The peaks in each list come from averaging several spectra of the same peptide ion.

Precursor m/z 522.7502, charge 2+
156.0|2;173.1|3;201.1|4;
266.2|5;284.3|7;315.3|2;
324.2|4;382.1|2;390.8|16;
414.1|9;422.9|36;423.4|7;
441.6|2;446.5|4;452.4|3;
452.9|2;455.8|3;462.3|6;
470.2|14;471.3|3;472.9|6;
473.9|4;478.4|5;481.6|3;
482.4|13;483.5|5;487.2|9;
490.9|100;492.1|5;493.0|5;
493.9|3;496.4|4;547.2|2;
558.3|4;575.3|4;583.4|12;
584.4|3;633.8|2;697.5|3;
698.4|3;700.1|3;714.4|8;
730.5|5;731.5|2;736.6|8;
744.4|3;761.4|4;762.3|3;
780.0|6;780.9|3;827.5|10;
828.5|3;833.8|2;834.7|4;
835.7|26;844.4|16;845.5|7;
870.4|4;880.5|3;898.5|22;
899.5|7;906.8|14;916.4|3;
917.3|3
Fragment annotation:
a2+ 173.1
b2+ 201.1
y2-H2O+ 266.2
y2+ 284.3
b3+ 315.3
y6++ 422.9
y3-H2O+ 452.4
b4+ 462.3
y3+ 470.2
y3+ isotope 471.3
y7++ 487.2
b5-NH3+ 558.3
b5+ 575.3
y4+ 583.4
y4+ isotope 584.4
y5+ 730.5
y5+ isotope 731.5
b6-NH3+ 744.4
b6+ 761.4
y6-NH3+ 827.5
y6-NH3+ isotope 828.5
y6+ 844.4
y6+ isotope 845.5
b7-H2O+ 880.5
b7+ 898.5
b7+ isotope 899.5
Leading candidate: AENM[Oxidation]LWHK - 99%
PTMs: oxidation on M4
Formula: C46H69N13O13S
Monoisotopic mass: 1043.4859 Da
Species: Escherichia coli
Order taken from the database: none

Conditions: The sample was sourced from Escherichia coli. Spectra were acquired by CID fragmentation. Fragments were measured at unit resolution, so match them within 0.5 m/z.